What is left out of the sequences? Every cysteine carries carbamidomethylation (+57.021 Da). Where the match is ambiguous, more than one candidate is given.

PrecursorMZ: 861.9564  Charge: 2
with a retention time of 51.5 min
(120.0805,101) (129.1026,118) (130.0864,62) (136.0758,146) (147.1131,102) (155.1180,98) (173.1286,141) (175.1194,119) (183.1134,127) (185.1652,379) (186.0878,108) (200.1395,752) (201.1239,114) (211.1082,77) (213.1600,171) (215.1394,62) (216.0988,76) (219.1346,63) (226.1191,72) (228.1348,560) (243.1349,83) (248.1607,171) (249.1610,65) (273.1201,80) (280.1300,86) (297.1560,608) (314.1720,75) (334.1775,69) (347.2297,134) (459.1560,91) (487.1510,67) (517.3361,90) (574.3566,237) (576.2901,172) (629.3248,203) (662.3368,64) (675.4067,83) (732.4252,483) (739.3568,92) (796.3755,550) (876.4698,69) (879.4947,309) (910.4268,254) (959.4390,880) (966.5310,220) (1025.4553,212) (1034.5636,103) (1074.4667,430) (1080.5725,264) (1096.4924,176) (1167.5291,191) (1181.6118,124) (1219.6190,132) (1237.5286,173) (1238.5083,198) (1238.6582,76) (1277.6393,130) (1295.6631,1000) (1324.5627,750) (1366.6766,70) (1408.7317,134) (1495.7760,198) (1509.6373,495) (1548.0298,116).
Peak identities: 1295.6631 (y14) | 200.1395 (a2) | 297.1560 (b3-H2O) | 228.1348 (b2) | 732.4252 (y8) | 879.4947 (y9) | 1080.5725 (y11) | 574.3566 (y6) | 966.5310 (y10) | 1495.7760 (y16) | 248.1607 (y2) | 173.1286 (IS-CO internal) | 347.2297 (y3) | 1277.6393 (y14-H2O) | 183.1134 (IS-H2O internal) | 1181.6118 (y12) | 129.1026 (y1-H2O) | 201.1239 (IS internal) | 147.1131 (y1) | 120.0805 (immonium F) | 517.3361 (y5) | 675.4067 (y7) | 273.1201 (GTN internal) | 211.1082 (b2-NH3) | 216.0988 (TN internal) | 130.0864 (y1-NH3)
Proposed sequence: NISIGGTNSFGTGGIVTK (confidence 0.99)
Modifications: none | Molecular formula: C74H123N21O26 | Intensity explained: 47% | Cleavages seen: 13 of 17 | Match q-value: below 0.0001 | Neutral mass: 1721.898 Da | Residues whose order the peaks leave open: N1-I2, S3-I4, G14-I15
Another precursor seems to contribute: IVGQSYDYGYWNTR, 2+, precursor 861.40. Ions: 175.1194 (y1) | 213.1600 (b2) | 576.2901 (y4) | 739.3568 (y5) | 796.3755 (y6) | 959.4390 (y7) | 1074.4667 (y8) | 1237.5286 (y9) | 1324.5627 (y10) | 1509.6373 (y12)

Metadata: Conditions of this sample: organism: Treponema phagedenis; material: cell pellet. Proteins were proteolysed with trypsin. Acquisition was done on Q Exactive.